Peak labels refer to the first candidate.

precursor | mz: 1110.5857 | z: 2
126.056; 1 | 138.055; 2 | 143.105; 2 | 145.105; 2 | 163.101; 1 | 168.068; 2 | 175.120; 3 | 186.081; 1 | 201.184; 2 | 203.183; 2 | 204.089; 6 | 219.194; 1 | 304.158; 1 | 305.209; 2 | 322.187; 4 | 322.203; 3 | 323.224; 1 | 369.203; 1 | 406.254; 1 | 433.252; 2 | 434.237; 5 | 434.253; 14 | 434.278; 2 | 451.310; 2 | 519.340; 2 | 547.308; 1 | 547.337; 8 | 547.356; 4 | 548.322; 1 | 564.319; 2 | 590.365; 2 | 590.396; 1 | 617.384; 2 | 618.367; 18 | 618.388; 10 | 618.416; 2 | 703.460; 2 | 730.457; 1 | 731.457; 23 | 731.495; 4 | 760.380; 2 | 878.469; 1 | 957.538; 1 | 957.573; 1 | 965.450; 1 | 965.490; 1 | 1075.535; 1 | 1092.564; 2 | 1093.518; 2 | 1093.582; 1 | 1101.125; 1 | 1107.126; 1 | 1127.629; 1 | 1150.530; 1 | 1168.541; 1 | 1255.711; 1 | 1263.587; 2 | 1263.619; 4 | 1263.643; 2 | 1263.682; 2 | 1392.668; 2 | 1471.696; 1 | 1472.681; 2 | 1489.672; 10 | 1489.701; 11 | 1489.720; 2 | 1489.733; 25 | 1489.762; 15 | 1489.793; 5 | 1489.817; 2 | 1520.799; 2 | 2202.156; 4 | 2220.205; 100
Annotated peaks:
m/z 175.120: y1
m/z 322.187: y2
m/z 564.319: y4
m/z 878.469: y7
m/z 965.450: y8
m/z 1093.518: y9
m/z 1263.643: y11
m/z 1392.668: y12
m/z 1489.733: y13
m/z 434.253: b1
m/z 547.337: b2
m/z 618.367: b3
m/z 731.457: b4
m/z 957.573: b6
m/z 1127.629: b8
m/z 1255.711: b9
m/z 547.308: y4-NH3
m/z 1075.535: y9-H2O
m/z 1471.696: y13-H2O
m/z 1472.681: y13-NH3
m/z 406.254: a1
m/z 519.340: a2
m/z 590.396: a3
m/z 703.460: a4
m/z 305.209: cleaved tag
What it could be:
1. (+304.21)-ELALPEGIQSGQEIEFR - 0.99
PTMs: an iTRAQ 8-plex tag on the N-terminus
Molecular formula: C91[13C]7H158N25[15N]O32
Precursor error: -7.8 ppm
Share of listed intensity explained: 34%
Protein match: 4-alpha-glucanotransferase (Ahy_B06g083622, A0A444YQ95)
Position in protein: 95-111
Organism: Arachis hypogaea
Stretches of unproven order: G7-I8, G11-E13, I14-E15

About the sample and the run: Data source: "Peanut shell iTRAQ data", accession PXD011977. The sample analysed here came from Arachis hypogaea. Proteomic identification and quantitation of peanut shells under different treatment conditions. Samples were iTRAQ-labelled, pooled into two multiplexed sets, and each set was separated into high-pH reversed-phase fractions analysed by LC-MS/MS. The sample: run type: fraction series; material: shell; extract: high-pH reversed-phase peptide fraction; itraq channels: mixed treatment conditions. Digest: trypsin. Instrument used: TripleTOF 5600.